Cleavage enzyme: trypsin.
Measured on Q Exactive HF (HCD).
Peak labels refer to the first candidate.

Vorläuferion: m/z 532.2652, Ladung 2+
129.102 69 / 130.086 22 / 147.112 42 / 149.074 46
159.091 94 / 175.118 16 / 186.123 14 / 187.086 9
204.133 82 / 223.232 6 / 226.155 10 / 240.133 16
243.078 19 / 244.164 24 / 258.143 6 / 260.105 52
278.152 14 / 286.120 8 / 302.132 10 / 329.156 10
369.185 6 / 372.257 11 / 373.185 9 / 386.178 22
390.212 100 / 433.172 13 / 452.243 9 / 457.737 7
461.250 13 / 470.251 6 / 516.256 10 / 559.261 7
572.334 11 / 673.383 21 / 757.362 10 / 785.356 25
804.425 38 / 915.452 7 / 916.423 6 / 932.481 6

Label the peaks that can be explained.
[(147.112, "y1 +K"), (244.164, "y2 +P"), (372.257, "y3 +K"), (572.334, "y5 +AE"), (673.383, "y6 +T"), (804.425, "y7 +M"), (932.481, "y8 +Q"), (260.105, "b2 +MQ"), (129.102, "y1-H2O"), (130.086, "y1-NH3"), (226.155, "y2-H2O"), (915.452, "y8-NH3"), (457.737, "y8-H2O^2+"), (243.078, "b2-NH3"), (302.132, "int. TAE"), (433.172, "int. MTAE")]

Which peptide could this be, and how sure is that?
MQMTAEKPK [99%]

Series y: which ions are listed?
y1, y2, y3, y5, y6, y7 and y8.

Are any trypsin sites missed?
The peptide contains none.

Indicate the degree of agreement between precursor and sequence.
The calculated m/z equals 532.2674; accordingly, the error equals -4.1 ppm.